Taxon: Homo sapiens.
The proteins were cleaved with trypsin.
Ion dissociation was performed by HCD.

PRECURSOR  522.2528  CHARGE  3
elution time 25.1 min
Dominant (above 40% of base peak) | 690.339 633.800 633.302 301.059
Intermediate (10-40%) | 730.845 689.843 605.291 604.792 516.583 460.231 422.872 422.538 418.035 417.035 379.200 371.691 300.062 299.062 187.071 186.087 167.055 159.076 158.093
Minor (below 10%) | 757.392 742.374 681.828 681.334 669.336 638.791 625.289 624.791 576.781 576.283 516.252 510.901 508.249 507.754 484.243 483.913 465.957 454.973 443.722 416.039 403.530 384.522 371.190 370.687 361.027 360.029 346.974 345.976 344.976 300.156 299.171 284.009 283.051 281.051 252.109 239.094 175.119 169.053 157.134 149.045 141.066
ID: N[+0.9840]ALGGHQEAPERER
Est. probability: 0.98
Other candidates: n/a
Chemical formula: C63H101N23O24; Calculated mass: 1563.7390 Da; Backbone bonds with an ion: 9 of 13; Precursor neutral mass: 1563.737 Da
Assigned peaks: 175.119 [y1]; 757.392 [y6]; 379.200 [y6^2]; 443.722 [y7^2]; 507.754 [y8^2]; 576.283 [y9^2]; 604.792 [y10^2]; 633.302 [y11^2]; 422.538 [y11^3]; 689.843 [y12^2]; 460.231 [y12^3]; 483.913 [y13^3]; 187.071 [b2]; 300.156 [b3]; 158.093 [y1-NH3]; 669.336 [y5-NH3]; 370.687 [y6-NH3^2]; 624.791 [y11-NH3^2]; 681.334 [y12-NH3^2]; 159.076 [a2]; 516.252 [parent-H2O^3]; 516.583 [parent-NH3^3]; 252.109 [GGH internal]; 299.171 [ALGG internal]; 422.872 [y11^3 isotope]; 576.781 [y9^2 isotope]; 605.291 [y10^2 isotope]; 633.800 [y11^2 isotope]; 690.339 [y12^2 isotope]